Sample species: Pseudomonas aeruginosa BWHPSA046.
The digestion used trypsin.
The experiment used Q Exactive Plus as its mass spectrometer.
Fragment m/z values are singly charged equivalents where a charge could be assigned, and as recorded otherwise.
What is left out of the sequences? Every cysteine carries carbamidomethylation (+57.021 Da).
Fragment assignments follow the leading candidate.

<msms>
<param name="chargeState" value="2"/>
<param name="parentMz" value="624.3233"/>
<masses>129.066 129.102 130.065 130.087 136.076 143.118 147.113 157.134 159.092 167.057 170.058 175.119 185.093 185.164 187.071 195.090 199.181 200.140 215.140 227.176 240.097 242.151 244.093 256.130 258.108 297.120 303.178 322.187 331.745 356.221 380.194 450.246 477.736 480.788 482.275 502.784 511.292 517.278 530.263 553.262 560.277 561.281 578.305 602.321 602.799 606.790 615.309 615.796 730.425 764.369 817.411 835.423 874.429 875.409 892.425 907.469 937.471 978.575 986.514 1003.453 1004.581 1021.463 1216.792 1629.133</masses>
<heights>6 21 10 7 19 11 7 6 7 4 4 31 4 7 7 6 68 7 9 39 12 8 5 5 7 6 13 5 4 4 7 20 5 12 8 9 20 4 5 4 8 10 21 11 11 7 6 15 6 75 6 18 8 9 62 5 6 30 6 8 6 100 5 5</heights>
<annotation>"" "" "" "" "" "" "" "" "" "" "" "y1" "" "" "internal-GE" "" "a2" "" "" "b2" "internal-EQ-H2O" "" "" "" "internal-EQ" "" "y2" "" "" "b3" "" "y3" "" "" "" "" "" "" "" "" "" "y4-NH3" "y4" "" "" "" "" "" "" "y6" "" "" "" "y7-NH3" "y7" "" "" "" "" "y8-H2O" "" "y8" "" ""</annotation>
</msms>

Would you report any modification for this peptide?
No reportable modification.

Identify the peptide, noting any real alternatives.
1. LLEQGEQFQR, 99%

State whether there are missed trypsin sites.
No.

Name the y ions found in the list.
y1, y2, y3, y4, y6, y7 and y8.

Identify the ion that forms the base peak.
The signal at m/z 1021.463 corresponds to y8, namely the last 8 residues (EQGEQFQR), charge 1+.